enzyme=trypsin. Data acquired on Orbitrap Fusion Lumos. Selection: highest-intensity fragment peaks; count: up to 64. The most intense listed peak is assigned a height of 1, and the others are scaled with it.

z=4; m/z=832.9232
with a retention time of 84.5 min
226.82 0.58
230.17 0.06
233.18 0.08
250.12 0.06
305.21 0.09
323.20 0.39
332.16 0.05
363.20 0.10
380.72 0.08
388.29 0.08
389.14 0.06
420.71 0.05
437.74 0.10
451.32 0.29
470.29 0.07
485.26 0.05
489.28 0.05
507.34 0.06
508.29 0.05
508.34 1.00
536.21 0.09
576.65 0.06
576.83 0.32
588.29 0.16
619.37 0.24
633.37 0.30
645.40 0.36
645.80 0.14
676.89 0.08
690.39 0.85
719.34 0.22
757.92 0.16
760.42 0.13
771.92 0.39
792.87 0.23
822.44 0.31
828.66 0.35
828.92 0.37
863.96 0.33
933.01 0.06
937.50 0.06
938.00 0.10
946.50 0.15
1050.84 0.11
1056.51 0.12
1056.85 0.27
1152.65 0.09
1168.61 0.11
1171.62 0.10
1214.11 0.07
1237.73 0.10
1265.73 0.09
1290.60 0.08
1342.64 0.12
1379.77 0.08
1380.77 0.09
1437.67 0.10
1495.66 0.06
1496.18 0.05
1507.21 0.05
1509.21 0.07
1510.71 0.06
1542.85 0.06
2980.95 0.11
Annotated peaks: 451.32 is y1 +K(+304.21), 508.34 is y2 +G, 645.40 is y3 +H, 323.20 is y3^2, 760.42 is y4 +D, 380.72 is y4^2, 437.74 is y5^2 +N, 588.29 is y8^2 +N(-17.03)GF, 1290.60 is y9 +D, 645.80 is y9^2, 1437.67 is y10 +F, 719.34 is y10^2, 792.87 is y11^2 +F, 1152.65 is b8, 576.83 is b8^2, 1265.73 is b9 +I, 633.37 is b9^2, 1379.77 is b10 +N, 690.39 is b10^2, 1542.85 is b11 +Y, 771.92 is b11^2, 822.44 is b12^2 +T, 946.50 is b14^2 +TF, 1342.64 is b21^2, 863.96 is b13-H2O^2, 937.50 is b14-H2O^2, 1237.73 is a9, 828.66 is precursor-NH3^4, 305.21 is intact tag, 828.92 is precursor-NH3^4 13C, 938.00 is b14-H2O^2 13C, 1380.77 is b10 13C
Interpretation: (+304.21)-FRPYVGAGINYTTFFDN(-17.03)GFNDHGK(+304.21)
Probability correct: 0.60
Also possible: (+304.21)-FRPYVGAGINYTTFFDNGFN(-17.03)DHGK(+304.21), probability 0.10
The doubt is over which residue is modified.
Measured neutral mass: 3327.664 Da